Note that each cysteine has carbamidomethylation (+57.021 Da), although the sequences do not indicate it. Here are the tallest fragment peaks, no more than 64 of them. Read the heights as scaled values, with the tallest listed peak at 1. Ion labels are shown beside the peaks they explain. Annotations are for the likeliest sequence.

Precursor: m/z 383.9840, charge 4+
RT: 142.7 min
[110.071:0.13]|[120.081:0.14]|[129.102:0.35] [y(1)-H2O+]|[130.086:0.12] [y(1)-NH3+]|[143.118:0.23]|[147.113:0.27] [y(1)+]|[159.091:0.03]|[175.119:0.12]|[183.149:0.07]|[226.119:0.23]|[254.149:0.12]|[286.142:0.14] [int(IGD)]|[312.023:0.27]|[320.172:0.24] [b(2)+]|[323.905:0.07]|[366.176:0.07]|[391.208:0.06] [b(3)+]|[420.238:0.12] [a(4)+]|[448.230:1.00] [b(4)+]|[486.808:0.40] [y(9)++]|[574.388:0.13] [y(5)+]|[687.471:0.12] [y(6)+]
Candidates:
1. RYAGIGDIIKVTVK - 0.99
Calculated monoisotopic mass: 1531.9086 Da
Error: -1.1 ppm
Bonds covered: 7 of 13
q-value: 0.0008
Protein: Large ribosomal subunit protein uL14 (rplN, Q88QM5)
Position in protein: 31-44
Taxon: Pseudomonas putida

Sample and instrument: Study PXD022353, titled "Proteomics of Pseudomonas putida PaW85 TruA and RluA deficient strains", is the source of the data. In terms of species, the sample is from Pseudomonas putida KT2440. Experimental condition: strain: PaW85 (KT2440 isogenic); material: whole cells; genotype: truA deletion; medium: M9 glucose + casamino acids; time: mid-log phase. The digesting enzyme was trypsin. Which instrument? LTQ Orbitrap XL.